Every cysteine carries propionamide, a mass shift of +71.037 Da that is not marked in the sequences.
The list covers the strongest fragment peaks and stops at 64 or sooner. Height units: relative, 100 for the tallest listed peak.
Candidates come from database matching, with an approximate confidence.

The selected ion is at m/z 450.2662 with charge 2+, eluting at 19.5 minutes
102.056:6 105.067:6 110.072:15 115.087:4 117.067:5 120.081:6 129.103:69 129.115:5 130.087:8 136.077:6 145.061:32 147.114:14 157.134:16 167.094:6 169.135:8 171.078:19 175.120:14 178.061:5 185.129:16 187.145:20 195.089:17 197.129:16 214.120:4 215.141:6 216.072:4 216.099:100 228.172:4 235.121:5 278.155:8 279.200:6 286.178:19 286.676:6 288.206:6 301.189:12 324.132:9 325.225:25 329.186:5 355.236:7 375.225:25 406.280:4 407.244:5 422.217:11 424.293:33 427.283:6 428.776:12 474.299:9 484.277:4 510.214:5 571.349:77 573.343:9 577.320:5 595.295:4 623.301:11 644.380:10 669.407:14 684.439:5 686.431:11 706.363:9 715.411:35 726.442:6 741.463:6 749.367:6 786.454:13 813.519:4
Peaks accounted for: 102.056 (imm(E)) | 117.067 (a2) | 145.061 (b2) | 216.099 (b3) | 286.178 (y5^2) | 301.189 (a4) | 325.225 (internal PVK) | 329.186 (b4) | 375.225 (y3) | 424.293 (internal PVKV) | 474.299 (y4) | 571.349 (y5) | 684.439 (y6)
Putative peptide: SGALPVKVE
Confidence: 98%
Molecular formula: C40H70N10O13 | Explained intensity: 40% | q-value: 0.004 | Neutral mass: 898.518 Da

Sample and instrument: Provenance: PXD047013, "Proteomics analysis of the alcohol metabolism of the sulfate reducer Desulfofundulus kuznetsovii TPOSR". Organism: Desulfofundulus sp. TPOSR. The sample: strain: TPOSR (DSM 110707); genome: GCF_011393055.1; material: cells; treatment: lactate (20 mM) as electron donor; time: mid-exponential phase. enzyme=trypsin. The mass spectrometer used was Orbitrap Exploris 480, with HCD as the fragmentation method.